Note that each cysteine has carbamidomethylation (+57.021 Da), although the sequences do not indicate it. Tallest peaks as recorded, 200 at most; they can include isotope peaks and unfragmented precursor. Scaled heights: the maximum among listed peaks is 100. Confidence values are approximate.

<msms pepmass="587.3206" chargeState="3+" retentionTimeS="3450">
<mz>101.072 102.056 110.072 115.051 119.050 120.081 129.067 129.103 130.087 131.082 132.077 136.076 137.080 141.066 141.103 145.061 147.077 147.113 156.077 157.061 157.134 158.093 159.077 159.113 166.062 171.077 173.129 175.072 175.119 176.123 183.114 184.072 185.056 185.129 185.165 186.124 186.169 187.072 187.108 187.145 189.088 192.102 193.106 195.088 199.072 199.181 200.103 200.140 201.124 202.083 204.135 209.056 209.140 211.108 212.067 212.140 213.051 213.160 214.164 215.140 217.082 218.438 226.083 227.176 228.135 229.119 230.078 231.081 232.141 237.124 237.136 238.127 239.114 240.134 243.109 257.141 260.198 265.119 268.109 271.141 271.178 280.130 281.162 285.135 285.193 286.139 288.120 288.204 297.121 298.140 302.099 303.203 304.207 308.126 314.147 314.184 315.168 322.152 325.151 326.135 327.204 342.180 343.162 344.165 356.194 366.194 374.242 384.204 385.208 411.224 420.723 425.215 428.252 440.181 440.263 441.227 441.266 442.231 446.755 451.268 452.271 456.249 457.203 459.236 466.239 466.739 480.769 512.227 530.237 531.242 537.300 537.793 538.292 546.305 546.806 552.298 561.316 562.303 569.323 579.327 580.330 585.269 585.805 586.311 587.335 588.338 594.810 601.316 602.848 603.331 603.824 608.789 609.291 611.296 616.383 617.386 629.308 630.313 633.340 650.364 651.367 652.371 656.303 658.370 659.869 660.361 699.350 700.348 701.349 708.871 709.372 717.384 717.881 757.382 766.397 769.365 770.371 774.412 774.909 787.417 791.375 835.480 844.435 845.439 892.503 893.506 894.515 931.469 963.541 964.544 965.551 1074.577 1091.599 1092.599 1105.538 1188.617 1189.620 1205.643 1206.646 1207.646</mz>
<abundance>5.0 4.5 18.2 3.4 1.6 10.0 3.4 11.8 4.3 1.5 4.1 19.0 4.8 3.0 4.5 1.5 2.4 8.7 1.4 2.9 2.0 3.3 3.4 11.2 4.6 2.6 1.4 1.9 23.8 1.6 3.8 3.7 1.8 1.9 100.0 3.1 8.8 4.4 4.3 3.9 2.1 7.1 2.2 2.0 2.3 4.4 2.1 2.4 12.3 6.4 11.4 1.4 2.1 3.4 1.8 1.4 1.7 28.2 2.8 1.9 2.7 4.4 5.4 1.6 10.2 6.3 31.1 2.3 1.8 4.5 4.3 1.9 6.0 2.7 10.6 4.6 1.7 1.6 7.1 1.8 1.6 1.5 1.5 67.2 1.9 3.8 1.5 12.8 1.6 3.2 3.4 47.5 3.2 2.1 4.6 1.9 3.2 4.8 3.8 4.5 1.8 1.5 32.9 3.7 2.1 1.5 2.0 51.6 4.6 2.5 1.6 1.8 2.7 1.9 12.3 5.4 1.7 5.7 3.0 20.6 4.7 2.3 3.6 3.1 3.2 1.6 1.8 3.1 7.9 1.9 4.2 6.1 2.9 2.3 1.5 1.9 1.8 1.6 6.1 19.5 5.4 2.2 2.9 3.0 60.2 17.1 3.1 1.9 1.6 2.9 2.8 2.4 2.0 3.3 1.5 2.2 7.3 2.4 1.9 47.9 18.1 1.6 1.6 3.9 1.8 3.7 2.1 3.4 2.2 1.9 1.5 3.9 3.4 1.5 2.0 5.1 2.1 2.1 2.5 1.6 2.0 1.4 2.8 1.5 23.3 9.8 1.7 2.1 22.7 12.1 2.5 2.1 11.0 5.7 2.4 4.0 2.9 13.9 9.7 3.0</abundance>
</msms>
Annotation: 185.165 a2+, 650.364 y5+, 343.162 int(LND), 213.160 b2+, 175.119 y1+, 892.503 y6+, 963.541 y7+, 451.268 y3+, 579.327 y4+, 136.076 immonium Y, 651.367 y5+ isotope, 1205.643 y9+, 288.204 y2+, 964.544 y7+ isotope, 1091.599 y8+, 893.506 y6+ isotope, 1206.646 y9+ isotope, 186.169 a2+ isotope, 537.793 y8-NH3++, 1092.599 y8+ isotope, 442.231 b4+, 580.330 y4+ isotope, 101.072 immonium Q, 137.080 immonium Y isotope, 452.271 y3+ isotope, 314.147 int(NQA), 537.300 b5-H2O+, 1188.617 y9-NH3+, 717.384 y11++, 344.165 int(LND) isotope, 457.203 int(NDIN), 717.881 y11++ isotope, 158.093 y1-NH3+, 594.810 y9-NH3++, 446.755 y6++, 1207.646 y9+ 2nd isotope, 1189.620 y9-NH3+ isotope, 603.331 y9++, 538.292 y8-NH3++ isotope, 214.164 b2+ isotope, 965.551 y7+ 2nd isotope, 456.249 int(LNDI), 546.305 y8++, 1074.577 y8-NH3+, 356.194 int(INQ), 708.871 y11-NH3++, 633.340 y5-NH3+, 561.316 y4-H2O+, 327.204 b3+, 659.869 y10++, 894.515 y6+ 2nd isotope, 562.303 y4-NH3+, 652.371 y5+ 2nd isotope, 176.123 y1+ isotope, 271.178 y2-NH3+, 709.372 y11-NH3++ isotope, 546.806 y8++ isotope
Best match: VLNDINQAK[GG]AQYLR
Assignment confidence: 99%
Other candidates: -
Modified residues: a diglycine remnant of ubiquitin on K9
Monoisotopic mass: 1758.9377 Da
Explained intensity: 42%
Bonds covered: 12 of 13
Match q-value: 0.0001
Source protein: Peroxisomal carnitine O-octanoyltransferase (CROT, Q9UKG9)
Residues: 376-389
Measured neutral mass: 1758.940 Da

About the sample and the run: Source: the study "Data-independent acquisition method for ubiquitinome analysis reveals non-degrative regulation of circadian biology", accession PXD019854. Species: Homo sapiens. Conditions of this sample: strain: U2OS; material: cells; treatment: MG132 (proteasome inhibitor); dose: 10 µM; time: 4 h; medium: DMEM with 10% fetal bovine serum; extract: diGly (K-ε-GG) antibody enrichment; fraction: pool P2. Digestion: trypsin. Mass spectrometer Q Exactive, fragmentation HCD.